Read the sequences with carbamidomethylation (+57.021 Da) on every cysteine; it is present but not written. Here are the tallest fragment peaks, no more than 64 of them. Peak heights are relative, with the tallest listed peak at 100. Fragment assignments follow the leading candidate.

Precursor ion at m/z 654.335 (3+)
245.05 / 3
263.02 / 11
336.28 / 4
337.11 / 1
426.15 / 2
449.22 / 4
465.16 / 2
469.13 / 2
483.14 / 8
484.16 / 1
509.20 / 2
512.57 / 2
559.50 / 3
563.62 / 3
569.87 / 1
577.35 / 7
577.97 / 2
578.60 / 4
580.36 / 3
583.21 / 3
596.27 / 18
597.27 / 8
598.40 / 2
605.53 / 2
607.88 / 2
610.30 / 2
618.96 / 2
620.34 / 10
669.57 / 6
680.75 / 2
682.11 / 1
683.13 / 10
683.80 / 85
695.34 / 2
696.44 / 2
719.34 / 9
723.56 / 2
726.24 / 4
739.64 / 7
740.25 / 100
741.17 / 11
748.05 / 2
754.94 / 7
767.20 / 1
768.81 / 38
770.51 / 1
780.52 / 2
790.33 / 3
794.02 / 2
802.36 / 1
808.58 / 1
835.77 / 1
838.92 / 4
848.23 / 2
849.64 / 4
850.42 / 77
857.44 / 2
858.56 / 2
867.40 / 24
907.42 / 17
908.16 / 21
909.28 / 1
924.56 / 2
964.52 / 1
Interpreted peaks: y2 = 263.02 | y3 = 426.15 | y4 = 483.14 | y5 = 596.27 | y6 = 695.34 | b7 = 850.42 | b10 2+ = 577.35 | b12 2+ = 683.80 | b13 2+ = 740.25 | b14 2+ = 768.81 | b16 2+ = 907.42 | y2-H2O = 245.05 | y4-H2O = 465.16 | y7-H2O = 790.33 | y4 isotope = 484.16 | y5 isotope = 597.27
Putative peptide: YGRRPYGVGFLVIGYDE
How sure: confident
Calculated monoisotopic mass: 1959.9843 Da | Intensity explained: 66% | Bonds covered: 8 of 16 | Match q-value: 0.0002 | Protein match: Probable proteasome subunit alpha type-6 (SPAC6G10.04c, O14250) | Order not shown by the fragments: Y1-G7, V8-F10

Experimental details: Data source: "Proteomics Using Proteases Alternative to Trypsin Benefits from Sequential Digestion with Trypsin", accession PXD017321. Origin (species): Schizosaccharomyces pombe OY26. The study compares proteases alternative to trypsin (elastase, AspN, GluC, chymotrypsin, proteinase K), alone or in sequential digestion with trypsin, for protein identification and sequence coverage in fission yeast whole cell lysates. The runs deposited here are replicate digests of one lysate with AspN or GluC. Experimental condition: strain: oy26; material: whole cell lysate; extract: in-gel digest with GluC. Enzyme: Glu-C. The peptide ions were fragmented by CID; the mass spectrometer was LTQ Orbitrap Elite. Fragments were measured at unit resolution, so match them within 0.5 m/z.